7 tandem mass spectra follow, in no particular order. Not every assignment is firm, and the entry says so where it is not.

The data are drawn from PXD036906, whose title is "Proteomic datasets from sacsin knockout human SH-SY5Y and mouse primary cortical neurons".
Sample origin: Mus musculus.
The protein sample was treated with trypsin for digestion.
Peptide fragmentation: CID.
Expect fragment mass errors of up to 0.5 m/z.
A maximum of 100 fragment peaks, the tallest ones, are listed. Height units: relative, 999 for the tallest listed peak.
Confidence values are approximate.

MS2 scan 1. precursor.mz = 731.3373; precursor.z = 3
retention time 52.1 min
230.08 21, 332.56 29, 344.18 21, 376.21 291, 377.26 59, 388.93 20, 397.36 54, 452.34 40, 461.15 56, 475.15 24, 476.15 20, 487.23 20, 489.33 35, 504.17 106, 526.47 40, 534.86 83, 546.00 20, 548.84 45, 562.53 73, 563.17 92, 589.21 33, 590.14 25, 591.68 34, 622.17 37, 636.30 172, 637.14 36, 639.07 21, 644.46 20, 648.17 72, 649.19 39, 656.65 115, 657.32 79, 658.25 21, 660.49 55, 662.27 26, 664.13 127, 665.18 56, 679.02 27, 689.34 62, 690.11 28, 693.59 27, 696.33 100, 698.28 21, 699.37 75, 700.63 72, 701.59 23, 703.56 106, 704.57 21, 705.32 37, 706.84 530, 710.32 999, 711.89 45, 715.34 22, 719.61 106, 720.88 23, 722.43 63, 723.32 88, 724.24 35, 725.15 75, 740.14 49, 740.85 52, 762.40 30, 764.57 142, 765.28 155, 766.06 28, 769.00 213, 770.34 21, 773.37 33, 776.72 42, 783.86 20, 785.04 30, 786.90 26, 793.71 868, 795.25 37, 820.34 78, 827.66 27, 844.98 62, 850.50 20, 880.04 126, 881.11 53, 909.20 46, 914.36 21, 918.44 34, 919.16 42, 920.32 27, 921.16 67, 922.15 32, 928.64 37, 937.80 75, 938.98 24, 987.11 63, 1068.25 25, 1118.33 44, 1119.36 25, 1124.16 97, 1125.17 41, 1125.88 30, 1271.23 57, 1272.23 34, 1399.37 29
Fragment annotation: 376.21 = y1; 636.30 = b8++; 765.28 = b10++; 664.13 = y3; 880.04 = b5; 656.65 = y8++; 504.17 = y2; 1124.16 = b7; 563.17 = b7++; 534.86 = y6++; 921.16 = y5; 377.26 = y1 13C; 1271.23 = b8; 665.18 = y3 13C; 881.11 = b5 13C; 1125.17 = b7 13C; 1272.23 = b8 13C; 922.15 = y5 13C; 1399.37 = b9; 1068.25 = y6
Proposed sequence: [+229.1629]-QC[+57.0215]SDC[+57.0215]PFFQEC[+57.0215]QK[+229.1629]
Assignment confidence: near certain, 99%

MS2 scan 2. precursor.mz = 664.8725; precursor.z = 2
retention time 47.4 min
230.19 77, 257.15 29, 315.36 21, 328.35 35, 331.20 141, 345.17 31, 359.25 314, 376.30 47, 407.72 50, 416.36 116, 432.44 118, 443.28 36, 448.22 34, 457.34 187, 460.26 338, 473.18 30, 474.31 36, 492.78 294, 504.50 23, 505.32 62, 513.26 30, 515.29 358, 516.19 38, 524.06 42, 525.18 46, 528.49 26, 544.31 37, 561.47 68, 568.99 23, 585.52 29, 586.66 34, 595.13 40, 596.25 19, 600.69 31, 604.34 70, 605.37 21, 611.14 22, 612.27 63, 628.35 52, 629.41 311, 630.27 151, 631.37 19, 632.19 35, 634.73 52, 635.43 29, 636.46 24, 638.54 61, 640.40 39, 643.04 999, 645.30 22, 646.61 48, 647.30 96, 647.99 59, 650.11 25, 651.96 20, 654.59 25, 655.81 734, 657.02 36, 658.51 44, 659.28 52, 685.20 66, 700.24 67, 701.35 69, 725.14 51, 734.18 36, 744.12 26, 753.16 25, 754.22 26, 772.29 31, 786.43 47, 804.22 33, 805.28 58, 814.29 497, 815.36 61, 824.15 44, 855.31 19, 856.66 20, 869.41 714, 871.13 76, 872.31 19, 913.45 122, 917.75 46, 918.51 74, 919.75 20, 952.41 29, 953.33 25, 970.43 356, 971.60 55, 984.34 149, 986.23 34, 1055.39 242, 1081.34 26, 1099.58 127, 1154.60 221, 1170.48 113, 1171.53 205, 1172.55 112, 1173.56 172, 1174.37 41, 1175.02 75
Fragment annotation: 655.81 = p-H2O++; 869.41 = y9; 814.29 = b6; 515.29 = y5; 970.43 = y10; 460.26 = b2; 359.25 = b1; 1055.39 = b9; 1154.60 = b10; 984.34 = b8; 331.20 = a1; 913.45 = b7; 432.44 = a2; 416.36 = y4; 701.35 = y7; 685.20 = b5; 815.36 = b6 13C; 971.60 = y10 13C; 628.35 = b4; 516.19 = y5 13C; 345.17 = y3; 952.41 = y10-H2O; 257.15 = y2-NH3
Proposed sequence: [+229.1629]-ETPAGEVAAVR
Assignment confidence: near certain, 99%

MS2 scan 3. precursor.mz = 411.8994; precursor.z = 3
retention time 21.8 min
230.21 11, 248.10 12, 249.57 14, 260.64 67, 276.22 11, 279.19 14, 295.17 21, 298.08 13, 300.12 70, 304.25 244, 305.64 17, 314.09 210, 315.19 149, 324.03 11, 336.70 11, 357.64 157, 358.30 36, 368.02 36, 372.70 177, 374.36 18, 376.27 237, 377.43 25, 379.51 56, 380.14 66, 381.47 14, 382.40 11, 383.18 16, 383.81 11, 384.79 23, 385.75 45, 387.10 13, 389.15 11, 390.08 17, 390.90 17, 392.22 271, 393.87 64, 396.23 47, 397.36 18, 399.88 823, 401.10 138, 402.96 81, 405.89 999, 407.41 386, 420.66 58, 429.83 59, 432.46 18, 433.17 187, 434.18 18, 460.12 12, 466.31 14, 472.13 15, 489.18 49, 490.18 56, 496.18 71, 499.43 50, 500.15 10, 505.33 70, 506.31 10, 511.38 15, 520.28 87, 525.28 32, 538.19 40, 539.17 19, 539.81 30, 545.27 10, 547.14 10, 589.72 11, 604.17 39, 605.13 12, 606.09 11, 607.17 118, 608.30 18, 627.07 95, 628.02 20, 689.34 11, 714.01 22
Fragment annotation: 405.89 = p-H2O+++; 392.22 = b6-H2O++; 304.25 = y4++; 376.27 = y1; 314.09 = b4++; 433.17 = y2; 357.64 = b5++; 607.17 = y4; 627.07 = b4; 520.28 = y3; 377.43 = y1 13C; 628.02 = b4 13C; 608.30 = y4 13C; 434.18 = y2 13C
Proposed sequence: [+229.1629]-GNPESSGK[+229.1629]
Assignment confidence: very likely, 95%

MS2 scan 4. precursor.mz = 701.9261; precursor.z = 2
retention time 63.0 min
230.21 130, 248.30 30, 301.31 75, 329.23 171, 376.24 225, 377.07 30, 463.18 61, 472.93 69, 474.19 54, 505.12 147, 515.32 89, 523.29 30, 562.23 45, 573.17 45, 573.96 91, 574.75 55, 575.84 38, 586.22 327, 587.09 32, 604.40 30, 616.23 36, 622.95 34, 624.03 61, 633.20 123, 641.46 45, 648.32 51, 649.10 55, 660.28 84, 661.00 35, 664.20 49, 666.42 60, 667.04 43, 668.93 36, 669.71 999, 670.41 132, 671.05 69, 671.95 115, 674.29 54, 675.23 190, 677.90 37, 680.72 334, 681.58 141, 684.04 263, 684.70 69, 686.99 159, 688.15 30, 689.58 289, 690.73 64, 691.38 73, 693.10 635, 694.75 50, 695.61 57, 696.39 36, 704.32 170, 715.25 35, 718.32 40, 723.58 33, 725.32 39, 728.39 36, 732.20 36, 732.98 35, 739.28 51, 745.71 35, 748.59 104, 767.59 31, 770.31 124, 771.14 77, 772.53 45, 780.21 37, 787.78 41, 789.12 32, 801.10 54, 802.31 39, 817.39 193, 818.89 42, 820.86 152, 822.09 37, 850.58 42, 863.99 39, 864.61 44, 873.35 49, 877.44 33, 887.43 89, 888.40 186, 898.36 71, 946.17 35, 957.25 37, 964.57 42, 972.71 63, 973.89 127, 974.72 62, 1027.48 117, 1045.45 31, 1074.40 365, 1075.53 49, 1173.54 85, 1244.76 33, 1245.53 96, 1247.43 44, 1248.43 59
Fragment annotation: 693.10 = p-H2O++; 1074.40 = y7; 586.22 = b3; 376.24 = y1; 817.39 = y5; 888.40 = y6; 329.23 = b1; 704.32 = y4; 505.12 = y2; 770.31 = b5; 633.20 = y3; 1027.48 = b7; 515.32 = b2; 771.14 = b5 13C; 898.36 = b6; 1075.53 = y7 13C; 616.23 = y3-NH3; 587.09 = b3 13C; 377.07 = y1 13C
Proposed sequence: [+229.1629]-VWALAQEK[+229.1629]
Assignment confidence: near certain, 99%

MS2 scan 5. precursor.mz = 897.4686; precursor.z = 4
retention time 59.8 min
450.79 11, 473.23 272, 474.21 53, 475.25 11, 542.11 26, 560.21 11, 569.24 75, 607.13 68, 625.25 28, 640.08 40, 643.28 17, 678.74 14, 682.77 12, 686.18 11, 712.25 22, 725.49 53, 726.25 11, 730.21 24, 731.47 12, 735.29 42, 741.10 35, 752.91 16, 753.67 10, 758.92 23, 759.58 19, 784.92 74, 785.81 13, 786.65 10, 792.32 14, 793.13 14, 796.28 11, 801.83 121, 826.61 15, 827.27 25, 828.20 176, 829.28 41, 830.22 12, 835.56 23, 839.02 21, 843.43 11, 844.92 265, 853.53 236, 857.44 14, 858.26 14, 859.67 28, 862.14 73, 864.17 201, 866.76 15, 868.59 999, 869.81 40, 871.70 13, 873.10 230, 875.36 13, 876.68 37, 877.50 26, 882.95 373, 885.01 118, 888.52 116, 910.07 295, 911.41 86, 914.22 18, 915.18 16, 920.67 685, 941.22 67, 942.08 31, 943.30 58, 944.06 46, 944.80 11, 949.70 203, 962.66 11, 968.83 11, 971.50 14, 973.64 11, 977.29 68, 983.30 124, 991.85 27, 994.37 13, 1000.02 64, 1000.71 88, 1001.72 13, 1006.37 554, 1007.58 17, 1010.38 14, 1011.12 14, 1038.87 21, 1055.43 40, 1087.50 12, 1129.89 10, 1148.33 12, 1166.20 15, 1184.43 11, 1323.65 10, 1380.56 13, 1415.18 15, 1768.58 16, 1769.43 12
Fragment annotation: 920.67 = b23+++; 1006.37 = b26-H3PO4+++; 882.95 = b22+++; 910.07 = b15++; 473.23 = y2; 853.53 = b14++; 873.10 = p-H3PO4++++; 949.70 = b24+++ or b16-H2O++; 864.17 = y21+++; 828.20 = y5; 983.30 = b25+++; 801.83 = b20+++; 885.01 = y13++; 1000.71 = y15-H2O++; 784.92 = b13++; 474.21 = y2 13C; 735.29 = b12++; 829.28 = y5 13C; 1055.43 = y7; 640.08 = y3; 741.10 = y4; 542.11 = y3-H3PO4; 730.21 = y5-H3PO4
Proposed sequence: [+229.1629]-VSIQSRPGSSQLVHIPEETQENISTS[+79.9663]PK[+229.1629]
Assignment confidence: likely, 80%
Other candidates: [+229.1629]-VSIQSRPGSSQLVHIPEETQENIST[+79.9663]SPK[+229.1629] (long shot, 10%); [+229.1629]-VSIQSRPGSSQLVHIPEETQENIS[+79.9663]TSPK[+229.1629] (long shot, 5%)

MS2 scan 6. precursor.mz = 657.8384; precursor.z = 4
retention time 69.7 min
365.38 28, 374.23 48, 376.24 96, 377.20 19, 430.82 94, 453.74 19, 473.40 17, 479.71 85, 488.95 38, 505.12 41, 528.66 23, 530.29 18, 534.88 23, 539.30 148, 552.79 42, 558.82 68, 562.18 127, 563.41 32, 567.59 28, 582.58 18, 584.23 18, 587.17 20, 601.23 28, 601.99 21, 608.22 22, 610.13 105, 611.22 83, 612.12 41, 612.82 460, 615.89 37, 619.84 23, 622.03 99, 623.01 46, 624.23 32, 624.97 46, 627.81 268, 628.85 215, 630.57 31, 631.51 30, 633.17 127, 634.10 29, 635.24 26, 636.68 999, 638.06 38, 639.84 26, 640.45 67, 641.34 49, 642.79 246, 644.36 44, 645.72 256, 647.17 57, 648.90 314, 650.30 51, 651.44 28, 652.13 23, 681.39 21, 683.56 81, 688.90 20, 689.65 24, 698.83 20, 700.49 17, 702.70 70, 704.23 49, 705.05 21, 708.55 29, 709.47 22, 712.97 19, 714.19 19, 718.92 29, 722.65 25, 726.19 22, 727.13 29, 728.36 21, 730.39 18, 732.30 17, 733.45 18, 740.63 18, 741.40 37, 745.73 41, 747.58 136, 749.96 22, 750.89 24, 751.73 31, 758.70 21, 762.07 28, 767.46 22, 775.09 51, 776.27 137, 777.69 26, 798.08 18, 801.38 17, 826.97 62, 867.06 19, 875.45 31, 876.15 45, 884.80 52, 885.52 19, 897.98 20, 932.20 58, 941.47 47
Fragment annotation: 636.68 = b4; 539.30 = b9++; 747.58 = y5; 562.18 = y3; 376.24 = y1; 430.82 = y6++; 377.20 = y1 13C
Proposed sequence: [+229.1629]-SAFTPATATGSSPS[+79.9663]PVLGQGEK[+229.1629]
Assignment confidence: toss-up, 60%
Other candidates: [+229.1629]-SAFTPATATGSS[+79.9663]PSPVLGQGEK[+229.1629] (long shot, 35%)

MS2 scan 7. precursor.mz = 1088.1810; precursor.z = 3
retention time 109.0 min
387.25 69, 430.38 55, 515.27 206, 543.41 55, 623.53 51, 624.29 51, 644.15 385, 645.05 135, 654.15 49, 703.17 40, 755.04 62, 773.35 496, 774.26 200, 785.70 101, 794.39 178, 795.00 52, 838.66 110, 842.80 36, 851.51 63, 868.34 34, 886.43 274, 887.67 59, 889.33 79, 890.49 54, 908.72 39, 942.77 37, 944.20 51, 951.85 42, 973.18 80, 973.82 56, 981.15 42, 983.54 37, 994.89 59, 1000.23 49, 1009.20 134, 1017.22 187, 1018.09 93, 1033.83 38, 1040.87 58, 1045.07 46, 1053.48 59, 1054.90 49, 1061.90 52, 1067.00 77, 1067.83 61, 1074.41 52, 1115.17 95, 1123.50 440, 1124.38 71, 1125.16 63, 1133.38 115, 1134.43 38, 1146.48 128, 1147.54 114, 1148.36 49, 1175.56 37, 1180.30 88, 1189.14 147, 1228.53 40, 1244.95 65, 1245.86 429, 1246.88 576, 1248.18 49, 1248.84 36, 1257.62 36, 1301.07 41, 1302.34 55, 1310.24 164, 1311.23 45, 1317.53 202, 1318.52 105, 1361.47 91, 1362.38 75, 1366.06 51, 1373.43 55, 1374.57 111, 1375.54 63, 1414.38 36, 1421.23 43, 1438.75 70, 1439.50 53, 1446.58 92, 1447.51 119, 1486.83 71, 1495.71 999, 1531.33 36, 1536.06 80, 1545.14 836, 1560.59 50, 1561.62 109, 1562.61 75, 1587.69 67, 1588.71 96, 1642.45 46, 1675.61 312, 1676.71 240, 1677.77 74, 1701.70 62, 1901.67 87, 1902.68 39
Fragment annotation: 1545.14 = b25++; 773.35 = y6; 1123.50 = b18++; 1245.86 = b20++; 644.15 = y5; 1675.61 = b13; 886.43 = y7; 1676.71 = b13 13C; 515.27 = y4; 1317.53 = b10; 774.26 = y6 13C; 794.39 = y13++; 1310.24 = b21++; 1189.14 = b19++; 645.05 = y5 13C; 1009.20 = y17++; 1146.48 = y9; 1133.38 = b8; 1147.54 = y9 13C; 1374.57 = b22++; 838.66 = b13++; 1561.62 = b12; 1318.52 = b10 13C; 1446.58 = b11; 1361.47 = y11; 1901.67 = b15; 1536.06 = b25-H2O++ or b25-NH3++; 889.33 = b6; 1362.38 = y11 13C; 1562.61 = b12 13C; 1587.69 = y13; 851.51 = y14++; 1701.70 = y14; 994.89 = b16++; 543.41 = b3; 890.49 = b6 13C; 1301.07 = b21-H2O++; 1228.53 = b9-H2O; 703.17 = b4; 908.72 = y15++; 1902.68 = b15 13C; 1134.43 = b8 13C; 868.34 = y7-H2O
Proposed sequence: [+229.1629]-SILC[+57.0215]GEDEIAEDNPESQEMLEEQLVR
Assignment confidence: near certain, 99%